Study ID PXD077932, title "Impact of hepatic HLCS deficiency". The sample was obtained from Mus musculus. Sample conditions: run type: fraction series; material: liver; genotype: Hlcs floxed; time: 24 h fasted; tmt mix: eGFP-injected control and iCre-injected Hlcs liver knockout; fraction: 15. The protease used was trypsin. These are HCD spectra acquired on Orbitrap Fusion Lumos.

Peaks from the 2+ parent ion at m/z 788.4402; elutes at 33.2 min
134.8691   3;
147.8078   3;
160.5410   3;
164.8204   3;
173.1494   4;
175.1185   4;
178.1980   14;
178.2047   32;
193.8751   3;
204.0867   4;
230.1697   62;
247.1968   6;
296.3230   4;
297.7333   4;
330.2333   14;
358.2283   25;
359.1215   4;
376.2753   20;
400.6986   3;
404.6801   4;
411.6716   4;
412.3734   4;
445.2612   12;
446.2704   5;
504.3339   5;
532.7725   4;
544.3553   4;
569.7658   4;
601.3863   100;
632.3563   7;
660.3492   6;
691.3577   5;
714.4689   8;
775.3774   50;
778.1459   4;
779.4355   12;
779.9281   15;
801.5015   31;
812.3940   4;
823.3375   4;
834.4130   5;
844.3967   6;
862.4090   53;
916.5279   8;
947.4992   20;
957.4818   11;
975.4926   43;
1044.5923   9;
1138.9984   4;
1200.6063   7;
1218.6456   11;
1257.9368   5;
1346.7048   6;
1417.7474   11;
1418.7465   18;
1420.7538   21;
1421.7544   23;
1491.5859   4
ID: [TMT6plex]-QSSQDSLPQK[TMT6plex]
Probability correct: 0.99
Other candidates: none found
Theoretical neutral mass: 1574.8670 Da
Precursor error: -0.7 ppm
Explained intensity: 70%
Bond coverage: 9 of 9
Protein: Alpha-mannosidase 2 (Man2a1, P27046)
Residues: 628-637
Order not fixed by the main ion series: none
Assigned peaks:
601.3863 → y3
230.1697 → intact tag
862.4090 → b6
775.3774 → b5
975.4926 → b7
801.5015 → y5
358.2283 → b1
376.2753 → y1
947.4992 → a7
779.9281 → parent-NH3++
330.2333 → a1
779.4355 → parent-H2O++
445.2612 → b2
1218.6456 → y9
957.4818 → b7-H2O
1044.5923 → y7
714.4689 → y4
916.5279 → y6
1200.6063 → b9
632.3563 → a4
844.3967 → b6-H2O
660.3492 → b4
504.3339 → y2
834.4130 → a6